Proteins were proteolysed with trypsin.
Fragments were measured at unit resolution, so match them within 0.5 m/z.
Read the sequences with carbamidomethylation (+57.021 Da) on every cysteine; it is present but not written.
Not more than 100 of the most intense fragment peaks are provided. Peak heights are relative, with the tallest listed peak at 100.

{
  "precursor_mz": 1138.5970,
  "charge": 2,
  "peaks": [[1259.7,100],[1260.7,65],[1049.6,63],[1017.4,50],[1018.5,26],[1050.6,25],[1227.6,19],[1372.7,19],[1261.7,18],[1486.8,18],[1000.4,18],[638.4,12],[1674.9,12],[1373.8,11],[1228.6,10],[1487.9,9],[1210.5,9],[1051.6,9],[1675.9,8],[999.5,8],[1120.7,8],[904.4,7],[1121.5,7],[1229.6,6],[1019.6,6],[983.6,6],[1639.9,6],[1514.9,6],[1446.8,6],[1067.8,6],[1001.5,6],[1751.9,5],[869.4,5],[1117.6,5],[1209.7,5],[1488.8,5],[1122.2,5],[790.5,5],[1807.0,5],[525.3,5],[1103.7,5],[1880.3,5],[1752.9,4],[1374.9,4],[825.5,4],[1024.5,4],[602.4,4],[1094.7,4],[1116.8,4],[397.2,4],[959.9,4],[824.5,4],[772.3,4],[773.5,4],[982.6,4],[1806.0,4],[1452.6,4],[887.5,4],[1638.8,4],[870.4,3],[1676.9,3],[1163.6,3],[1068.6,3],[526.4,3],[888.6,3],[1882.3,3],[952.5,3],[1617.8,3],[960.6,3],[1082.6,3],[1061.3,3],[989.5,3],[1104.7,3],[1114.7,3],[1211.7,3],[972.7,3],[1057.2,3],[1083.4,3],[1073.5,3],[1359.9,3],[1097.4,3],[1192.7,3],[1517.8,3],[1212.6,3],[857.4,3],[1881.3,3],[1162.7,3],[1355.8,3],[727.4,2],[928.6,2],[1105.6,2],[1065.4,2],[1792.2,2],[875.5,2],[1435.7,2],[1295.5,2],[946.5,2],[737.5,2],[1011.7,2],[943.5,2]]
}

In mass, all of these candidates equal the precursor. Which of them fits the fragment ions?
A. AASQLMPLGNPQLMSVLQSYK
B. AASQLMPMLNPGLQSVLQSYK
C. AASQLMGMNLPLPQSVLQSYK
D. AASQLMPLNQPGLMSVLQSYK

Chosen: C (AASQLMGMNLPLPQSVLQSYK). Matched b and y ions by option: 17 for A, 21 for B, 26 for C and 15 for D.

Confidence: 0.99
Peak annotations:
ion	m/z
y3	397.2
y4	525.3
y5	638.4
y6	737.5
y7	824.5
y8	952.5
y9	1049.6
y10	1162.7
y11	1259.7
y12	1372.7
y13	1486.8
y14	1617.8
y15	1674.9
y16	1806.0
b6	602.4
b8	790.5
b9	904.4
b10	1017.4
b12	1227.6
b16	1638.8
b17	1751.9
y12-NH3	1355.8
b8-H2O	772.3
b8-NH3	773.5
b9-NH3	887.5
b10-H2O	999.5
b10-NH3	1000.4
b12-H2O	1209.7
b12-NH3	1210.5
b14-NH3	1435.7
a10	989.5
b10-NH3 isotope	1001.5
b10 isotope	1018.5
y9 isotope	1050.6
b12-NH3 isotope	1211.7
b12 isotope	1228.6
y11 isotope	1260.7
y12 isotope	1373.8
y13 isotope	1487.9
y15 isotope	1675.9
b17 isotope	1752.9
y16 isotope	1807.0